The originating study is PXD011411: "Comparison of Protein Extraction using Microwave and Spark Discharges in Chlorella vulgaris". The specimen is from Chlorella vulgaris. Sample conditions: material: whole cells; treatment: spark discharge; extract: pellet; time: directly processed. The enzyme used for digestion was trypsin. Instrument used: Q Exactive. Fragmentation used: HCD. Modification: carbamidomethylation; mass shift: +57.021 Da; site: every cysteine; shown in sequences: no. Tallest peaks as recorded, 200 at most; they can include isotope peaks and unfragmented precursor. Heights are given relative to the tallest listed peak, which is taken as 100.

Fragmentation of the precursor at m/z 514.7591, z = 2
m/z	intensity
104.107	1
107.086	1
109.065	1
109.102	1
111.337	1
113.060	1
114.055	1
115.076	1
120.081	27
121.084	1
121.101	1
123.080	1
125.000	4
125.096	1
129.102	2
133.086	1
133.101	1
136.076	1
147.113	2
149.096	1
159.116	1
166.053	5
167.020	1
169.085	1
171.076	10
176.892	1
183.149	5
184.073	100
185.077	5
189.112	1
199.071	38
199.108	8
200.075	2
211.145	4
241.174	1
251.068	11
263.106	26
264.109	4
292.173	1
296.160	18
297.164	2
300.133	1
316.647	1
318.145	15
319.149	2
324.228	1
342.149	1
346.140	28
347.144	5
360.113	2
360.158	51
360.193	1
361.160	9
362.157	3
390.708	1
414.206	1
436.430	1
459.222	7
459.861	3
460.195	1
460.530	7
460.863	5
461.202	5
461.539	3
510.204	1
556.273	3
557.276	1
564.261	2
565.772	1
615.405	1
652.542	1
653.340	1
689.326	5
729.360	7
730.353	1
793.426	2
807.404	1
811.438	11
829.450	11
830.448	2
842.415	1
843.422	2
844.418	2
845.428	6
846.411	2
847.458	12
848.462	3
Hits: {"[Delta:H(2)C(2)]-DGFLPLPPM[Oxidation]": "90%"}
Theoretical neutral mass: 1027.5049 Da | Bond coverage: 7 of 8 | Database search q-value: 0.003 | Protein: Histone H2A (D9Q98_005765, A0A9D4TMV8) | Taxon: Chlorella vulgaris | Precursor neutral mass: 1027.504 Da | Residues whose order the peaks leave open: D1-G2
Identified fragments:
a1: 114.06
imm(F): 120.08
imm(F) iso1: 121.08
y1: 166.05
a2: 171.08
internal LP-CO: 183.15
b2: 199.07
y2-CH4SO: 199.11
b2 iso1: 200.08
internal LP: 211.15
y2: 263.11
y2 iso1: 264.11
y3-CH4SO: 296.16
y3-CH4SO iso1: 297.16
a3: 318.15
a3 iso1: 319.15
internal LPL: 324.23
y3-H2O: 342.15
b3: 346.14
b3 iso1: 347.14
y3: 360.16
y3 iso1: 361.16
b4: 459.22
b5: 556.27
b5 iso1: 557.28